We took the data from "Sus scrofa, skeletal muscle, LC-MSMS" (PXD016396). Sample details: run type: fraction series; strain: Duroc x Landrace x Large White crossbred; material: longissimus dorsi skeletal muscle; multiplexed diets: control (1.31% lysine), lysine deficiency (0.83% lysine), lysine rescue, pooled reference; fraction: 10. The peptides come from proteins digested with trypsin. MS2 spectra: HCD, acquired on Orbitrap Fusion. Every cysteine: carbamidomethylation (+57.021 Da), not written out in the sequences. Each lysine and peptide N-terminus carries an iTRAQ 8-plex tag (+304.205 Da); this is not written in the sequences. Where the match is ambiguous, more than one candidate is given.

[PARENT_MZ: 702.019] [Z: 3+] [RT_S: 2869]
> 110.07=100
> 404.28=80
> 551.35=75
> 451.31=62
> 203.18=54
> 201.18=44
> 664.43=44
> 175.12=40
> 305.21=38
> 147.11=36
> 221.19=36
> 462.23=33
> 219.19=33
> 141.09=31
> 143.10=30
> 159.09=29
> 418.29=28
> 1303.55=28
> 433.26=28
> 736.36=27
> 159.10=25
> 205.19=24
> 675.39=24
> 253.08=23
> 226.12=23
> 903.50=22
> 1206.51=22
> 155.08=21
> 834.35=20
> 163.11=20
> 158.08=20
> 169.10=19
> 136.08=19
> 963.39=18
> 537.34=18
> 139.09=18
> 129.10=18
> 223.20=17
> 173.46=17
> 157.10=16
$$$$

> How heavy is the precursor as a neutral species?
2103.035 Da, found by subtracting 1.00728 from the m/z and multiplying the difference by 3.

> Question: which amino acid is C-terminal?
Arginine [R].

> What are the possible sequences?
VFIHPGWEEQDASER
Probability correct: 99%

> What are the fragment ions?
110.07 → imm H
159.09 → imm W
175.12 → y1
404.28 → b1
462.23 → y4
551.35 → b2
664.43 → b3
834.35 → y7
963.39 → y8
1206.51 → y10
1303.55 → y11

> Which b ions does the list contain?
b1, b2 and b3.

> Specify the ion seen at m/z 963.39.
You are looking at y8 at m/z 963.39, which corresponds to the last 8 residues (EEQDASER), charge 1+.

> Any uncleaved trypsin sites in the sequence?
Missed sites: 0.

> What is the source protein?
Complement C1s subcomponent (Q69DK8), residues 508 to 522 (other genes whose proteins hold it: 7).